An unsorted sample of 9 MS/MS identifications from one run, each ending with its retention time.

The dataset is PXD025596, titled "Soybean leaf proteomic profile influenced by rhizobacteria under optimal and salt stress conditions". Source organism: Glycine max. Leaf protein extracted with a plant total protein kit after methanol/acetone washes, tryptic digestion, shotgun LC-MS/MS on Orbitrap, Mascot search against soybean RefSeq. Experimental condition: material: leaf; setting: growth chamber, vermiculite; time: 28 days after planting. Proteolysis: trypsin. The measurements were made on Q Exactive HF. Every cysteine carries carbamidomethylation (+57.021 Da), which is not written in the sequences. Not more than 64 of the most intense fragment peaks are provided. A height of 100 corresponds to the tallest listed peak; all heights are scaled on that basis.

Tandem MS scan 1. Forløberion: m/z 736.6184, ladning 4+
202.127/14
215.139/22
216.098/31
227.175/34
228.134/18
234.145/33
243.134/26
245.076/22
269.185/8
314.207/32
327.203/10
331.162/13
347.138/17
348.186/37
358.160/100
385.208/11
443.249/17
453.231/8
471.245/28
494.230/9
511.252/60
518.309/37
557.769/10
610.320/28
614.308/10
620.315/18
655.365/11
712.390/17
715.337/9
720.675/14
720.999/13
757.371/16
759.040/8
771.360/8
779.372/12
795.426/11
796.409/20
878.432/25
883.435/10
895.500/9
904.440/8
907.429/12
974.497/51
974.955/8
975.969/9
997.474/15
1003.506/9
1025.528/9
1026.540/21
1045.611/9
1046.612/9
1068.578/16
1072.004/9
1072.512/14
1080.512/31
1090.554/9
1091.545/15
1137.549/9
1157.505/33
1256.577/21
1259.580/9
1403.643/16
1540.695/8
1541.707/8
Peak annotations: {"y2 +SK": 234.15, "y3 +N": 348.19, "y4 +Y": 511.25, "y5 +V": 610.32, "y6 +W": 796.41, "y7 +S": 883.44, "y8 +N": 997.47, "y9 +C": 1157.51, "y10 +V": 1256.58, "y11 +F": 1403.64, "y12 +H": 1540.70, "y16++": 974.96, "y18++ +PN": 1080.51, "y18+++": 720.68, "b3 +SLI": 314.21, "y3-NH3": 331.16, "y4-NH3": 494.23, "y6-NH3": 779.37, "y18-NH3++": 1072.00, "internal LED": 358.16, "internal ILED": 471.25, "internal PNHGTI": 620.32, "y18-NH3++ isotope": 1072.51, "y12 isotope": 1541.71}
Interpretation: SLILEDIPNHGTIHFVCNSWVYNSK
Certainty: high
Next best: none
RT (min): 111.2

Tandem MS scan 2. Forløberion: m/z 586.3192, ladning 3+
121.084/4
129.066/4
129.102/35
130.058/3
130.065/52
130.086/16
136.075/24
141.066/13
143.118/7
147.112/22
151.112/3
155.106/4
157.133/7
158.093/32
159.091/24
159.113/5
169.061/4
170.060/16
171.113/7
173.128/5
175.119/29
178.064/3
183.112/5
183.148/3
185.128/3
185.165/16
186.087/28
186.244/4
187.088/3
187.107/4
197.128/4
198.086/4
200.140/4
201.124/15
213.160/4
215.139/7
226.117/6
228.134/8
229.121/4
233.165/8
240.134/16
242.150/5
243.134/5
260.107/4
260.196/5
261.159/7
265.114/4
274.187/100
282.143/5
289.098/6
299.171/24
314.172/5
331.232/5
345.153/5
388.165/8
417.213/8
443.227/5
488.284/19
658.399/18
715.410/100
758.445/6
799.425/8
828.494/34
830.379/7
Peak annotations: {"y1 +R": 175.12, "y2 +V": 274.19, "y4 +VD": 488.28, "y7 +GAV": 715.41, "y8 +I": 828.49, "b5": 443.23, "b8 +VCQ": 830.38, "y1-NH3": 158.09, "b3-H2O": 240.13, "internal GA": 129.07, "internal IG-CO": 143.12, "internal IG": 171.11, "internal SI-CO": 173.13, "internal SI-H2O": 183.11, "internal VI-CO": 185.17, "internal GQ": 186.09, "internal QV-CO": 200.14, "internal SI": 201.12, "internal VI": 213.16, "internal QV": 228.13, "internal IGA": 242.15, "internal VC": 260.11, "internal CQ": 289.10, "internal IGQ": 299.17, "internal VVD": 314.17, "internal QVC": 388.17}
Interpretation: GSIGQVCQVIGAVVDVR
Certainty: high
Next best: none
RT (min): 116.1

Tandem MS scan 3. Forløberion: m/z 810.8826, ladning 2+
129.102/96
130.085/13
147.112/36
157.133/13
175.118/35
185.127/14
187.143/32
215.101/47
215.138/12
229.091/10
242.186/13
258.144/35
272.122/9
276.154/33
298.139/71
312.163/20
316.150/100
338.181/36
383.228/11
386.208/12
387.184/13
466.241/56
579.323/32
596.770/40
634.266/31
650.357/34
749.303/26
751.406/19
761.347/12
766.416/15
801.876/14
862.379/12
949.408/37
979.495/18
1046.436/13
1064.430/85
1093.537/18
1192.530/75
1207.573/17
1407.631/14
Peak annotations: {"y1 +K": 147.11, "y2 +E": 276.15, "y5 +NDE": 634.27, "y6 +D": 749.30, "y7 +L": 862.38, "y8 +S": 949.41, "y9 +D": 1064.43, "y10 +K": 1192.53, "y10++": 596.77, "y13++ +DTI": 761.35, "b2 +VD": 215.10, "b3 +T": 316.15, "y1-H2O": 129.10, "y1-NH3": 130.09, "y2-H2O": 258.14, "y3-H2O": 387.18, "y9-H2O": 1046.44, "b3-H2O": 298.14, "precursor-H2O++": 801.88, "internal TI-CO": 187.14, "internal TI": 215.14, "internal IK": 242.19}
Interpretation: VDTIKDSLDNDEEK
Certainty: high
Next best: none
RT (min): 57.5

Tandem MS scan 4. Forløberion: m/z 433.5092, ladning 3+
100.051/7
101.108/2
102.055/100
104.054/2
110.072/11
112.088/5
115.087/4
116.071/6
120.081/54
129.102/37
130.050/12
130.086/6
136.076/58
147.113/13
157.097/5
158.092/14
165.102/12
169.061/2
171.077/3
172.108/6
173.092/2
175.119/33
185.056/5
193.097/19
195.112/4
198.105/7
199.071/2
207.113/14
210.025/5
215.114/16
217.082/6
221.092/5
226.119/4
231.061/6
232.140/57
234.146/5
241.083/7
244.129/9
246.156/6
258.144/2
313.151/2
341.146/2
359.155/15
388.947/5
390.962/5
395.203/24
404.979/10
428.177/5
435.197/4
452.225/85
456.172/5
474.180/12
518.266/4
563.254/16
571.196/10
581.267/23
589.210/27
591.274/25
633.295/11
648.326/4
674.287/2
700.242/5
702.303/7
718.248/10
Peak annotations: {"y1 +R": 175.12, "y2 +G": 232.14, "y3 +Y": 395.20, "y3++": 198.11, "y4 +G": 452.23, "y5 +E": 581.27, "b2 +KD": 244.13, "b3 +D": 359.16, "b4 +D": 474.18, "b5 +D": 589.21, "b6 +E": 718.25, "y1-NH3": 158.09, "y2-NH3": 215.11, "y4-NH3": 435.20, "y5-H2O": 563.25, "b2-H2O": 226.12, "b3-H2O": 341.15, "b3-H2O++": 171.08, "b4-H2O": 456.17, "b5-H2O": 571.20, "b6-H2O": 700.24, "a1": 101.11, "internal GY-CO": 193.10, "internal GY": 221.09, "internal DD": 231.06, "imm E": 102.06, "imm R-NH3": 112.09, "imm Y": 136.08}
Interpretation: KDDDDEEGYGR
Certainty: high
Next best: none
RT (min): 32.7

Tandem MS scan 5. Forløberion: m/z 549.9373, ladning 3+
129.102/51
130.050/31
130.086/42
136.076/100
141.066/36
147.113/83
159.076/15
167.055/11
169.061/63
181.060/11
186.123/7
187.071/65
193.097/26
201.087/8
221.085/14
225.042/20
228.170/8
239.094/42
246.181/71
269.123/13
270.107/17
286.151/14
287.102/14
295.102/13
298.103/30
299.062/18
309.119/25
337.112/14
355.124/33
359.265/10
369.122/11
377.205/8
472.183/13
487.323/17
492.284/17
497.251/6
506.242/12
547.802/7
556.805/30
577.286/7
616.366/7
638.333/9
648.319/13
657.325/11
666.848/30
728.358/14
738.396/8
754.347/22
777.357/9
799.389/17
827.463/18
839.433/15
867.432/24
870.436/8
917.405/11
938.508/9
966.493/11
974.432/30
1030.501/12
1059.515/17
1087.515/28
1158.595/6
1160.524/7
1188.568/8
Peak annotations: {"y1 +K": 147.11, "y2 +V": 246.18, "y3 +I": 359.27, "y5 +GA": 487.32, "y6 +E": 616.37, "y8 +PN": 827.46, "y9++ +R": 492.28, "y10++ +E": 556.81, "y11++ +Y": 638.33, "y12++ +G": 666.85, "b2 +EG": 187.07, "y1-H2O": 129.10, "y1-NH3": 130.09, "y2-H2O": 228.17, "y10-H2O++": 547.80, "b2-H2O": 169.06, "b3-H2O": 298.10, "b4-H2O": 355.12, "a2": 159.08, "internal ER": 286.15, "imm Y": 136.08}
Interpretation: EGEGYERPNEGAIVK
Certainty: high
Next best: none
Likely also present: LREEEAAAEAAETEK (3+), giving y3 377.21, y4 506.24, y5 577.29, y6 648.32, b6 728.36, y7 777.36, b7 799.39
RT (min): 56.2

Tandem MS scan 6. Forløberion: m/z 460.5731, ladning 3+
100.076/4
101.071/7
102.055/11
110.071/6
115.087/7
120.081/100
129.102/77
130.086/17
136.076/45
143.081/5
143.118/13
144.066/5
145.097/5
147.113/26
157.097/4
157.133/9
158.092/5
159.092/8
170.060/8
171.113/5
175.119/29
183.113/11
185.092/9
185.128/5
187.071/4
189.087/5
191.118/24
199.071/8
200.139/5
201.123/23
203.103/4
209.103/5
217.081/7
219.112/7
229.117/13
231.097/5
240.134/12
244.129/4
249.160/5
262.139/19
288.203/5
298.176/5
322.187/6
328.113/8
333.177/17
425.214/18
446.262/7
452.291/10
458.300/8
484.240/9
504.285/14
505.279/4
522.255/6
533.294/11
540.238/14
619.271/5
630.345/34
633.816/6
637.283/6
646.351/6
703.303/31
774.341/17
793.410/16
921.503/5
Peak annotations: {"y1 +K": 147.11, "y2 +D": 262.14, "y3 +A": 333.18, "y4 +I": 446.26, "y5 +S": 533.29, "y6 +P": 630.35, "y7 +Y": 793.41, "y8 +K": 921.50, "y11++ +DTE": 633.82, "b2 +ID": 229.12, "y1-H2O": 129.10, "y1-NH3": 130.09, "y2-H2O": 244.13, "a2": 201.12, "internal PSI": 298.18, "internal PSIAD": 484.24, "internal TEKY": 522.26, "imm E": 102.06, "imm Y": 136.08}
Interpretation: IDTEKYPSIADK
Certainty: high
Next best: none
RT (min): 59.6

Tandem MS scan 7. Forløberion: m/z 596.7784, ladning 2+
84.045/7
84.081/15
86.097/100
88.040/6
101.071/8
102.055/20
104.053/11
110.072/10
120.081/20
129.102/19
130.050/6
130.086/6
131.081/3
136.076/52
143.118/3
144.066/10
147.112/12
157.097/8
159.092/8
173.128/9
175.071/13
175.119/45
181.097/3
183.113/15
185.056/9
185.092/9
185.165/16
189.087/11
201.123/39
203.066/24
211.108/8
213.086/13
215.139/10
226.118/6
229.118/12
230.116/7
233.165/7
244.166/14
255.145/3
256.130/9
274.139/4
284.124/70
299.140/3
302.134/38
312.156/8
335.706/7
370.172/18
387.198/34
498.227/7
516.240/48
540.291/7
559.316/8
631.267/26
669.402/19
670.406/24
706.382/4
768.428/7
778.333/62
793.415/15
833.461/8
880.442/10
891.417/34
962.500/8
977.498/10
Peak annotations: {"y1 +R": 175.12, "y3 +PD": 387.20, "y4 +E": 516.24, "y5 +D": 631.27, "y6 +F": 778.33, "y7 +I": 891.42, "b2 +DS": 203.07, "b3 +V": 302.13, "y3-NH3": 370.17, "y4-H2O": 498.23, "b2-H2O": 185.06, "b3-H2O": 284.12, "a1": 88.04, "a2": 175.07, "a3": 274.14, "internal PD-CO": 185.09, "internal PD": 213.09, "imm E-H2O": 84.05, "imm L/I": 86.10, "imm E": 102.06, "imm F": 120.08}
Interpretation: DSVIFDEPDR
Certainty: high
Next best: none
RT (min): 72.4

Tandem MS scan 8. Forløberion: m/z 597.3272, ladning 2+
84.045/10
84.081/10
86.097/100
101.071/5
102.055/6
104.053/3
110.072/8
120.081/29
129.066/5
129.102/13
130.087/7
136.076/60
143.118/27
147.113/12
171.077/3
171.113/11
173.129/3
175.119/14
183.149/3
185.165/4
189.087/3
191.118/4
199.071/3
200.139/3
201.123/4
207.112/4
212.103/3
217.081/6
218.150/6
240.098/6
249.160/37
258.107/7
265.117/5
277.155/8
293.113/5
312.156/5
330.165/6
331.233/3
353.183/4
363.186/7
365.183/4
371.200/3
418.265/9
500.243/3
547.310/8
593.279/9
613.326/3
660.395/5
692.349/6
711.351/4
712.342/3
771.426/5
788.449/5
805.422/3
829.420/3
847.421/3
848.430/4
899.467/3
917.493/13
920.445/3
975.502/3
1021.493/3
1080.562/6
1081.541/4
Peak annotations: {"y1 +K": 147.11, "y2 +A": 218.15, "y3 +L": 331.23, "y4 +S": 418.27, "y5 +E": 547.31, "y6 +I": 660.40, "y7 +Q": 788.45, "y8 +E": 917.49, "y9 +Y": 1080.56, "b2 +IY": 277.16, "y1-H2O": 129.10, "y1-NH3": 130.09, "y2-H2O": 200.14, "y2-NH3": 201.12, "y7-NH3": 771.43, "a2": 249.16, "internal ES-CO": 189.09, "internal ES-H2O": 199.07, "internal ES": 217.08, "internal EQ-H2O": 240.10, "internal EQ": 258.11, "internal YE-CO": 265.12, "internal YE": 293.11, "internal IES-H2O": 312.16, "internal IES": 330.17, "imm E-H2O": 84.05, "imm K-NH3": 84.08, "imm L/I": 86.10, "imm Q": 101.07, "imm E": 102.06, "imm Y": 136.08}
Interpretation: IYEQIESLAK
Certainty: high
Next best: none
RT (min): 82.4

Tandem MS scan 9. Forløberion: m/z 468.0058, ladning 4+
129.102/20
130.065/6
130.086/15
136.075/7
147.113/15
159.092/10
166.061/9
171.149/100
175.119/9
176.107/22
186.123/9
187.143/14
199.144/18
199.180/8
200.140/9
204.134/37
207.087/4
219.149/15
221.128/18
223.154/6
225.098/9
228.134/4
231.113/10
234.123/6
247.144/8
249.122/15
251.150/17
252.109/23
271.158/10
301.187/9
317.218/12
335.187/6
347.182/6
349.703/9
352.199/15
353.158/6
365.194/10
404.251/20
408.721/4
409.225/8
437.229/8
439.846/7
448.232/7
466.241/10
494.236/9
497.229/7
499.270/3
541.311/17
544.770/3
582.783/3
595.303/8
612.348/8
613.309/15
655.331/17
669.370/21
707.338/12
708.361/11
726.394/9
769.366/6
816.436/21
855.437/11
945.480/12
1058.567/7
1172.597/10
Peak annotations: {"y1 +K": 147.11, "y2 +G": 204.13, "y3 +I": 317.22, "y4 +S": 404.25, "y5 +H": 541.31, "y5++": 271.16, "y6 +A": 612.35, "y7 +G": 669.37, "y7++": 335.19, "y8 +F": 816.44, "y8++": 408.72, "y9 +E": 945.48, "y10 +L": 1058.57, "y11 +N": 1172.60, "y12++ +H": 655.33, "y12+++": 437.23, "b2 +VV": 199.14, "y1-H2O": 129.10, "y1-NH3": 130.09, "y2-H2O": 186.12, "a2": 171.15, "internal NL-CO": 200.14, "internal HS-H2O": 207.09, "internal VF-CO": 219.15, "internal FT-CO": 221.13, "internal IH-CO": 223.15, "internal HS": 225.10, "internal NL": 228.13, "internal FT-H2O": 231.11, "internal VF": 247.14, "internal FT": 249.12, "internal IH": 251.15, "internal HN": 252.11, "internal TIH": 352.20, "internal GAHS": 353.16, "internal IHN": 365.19, "internal TIHN": 466.24, "internal HNLE": 494.24, "internal FTIH": 499.27}
Interpretation: VVFTIHNLEFGAHSIGK
Certainty: high
Next best: none
RT (min): 103.0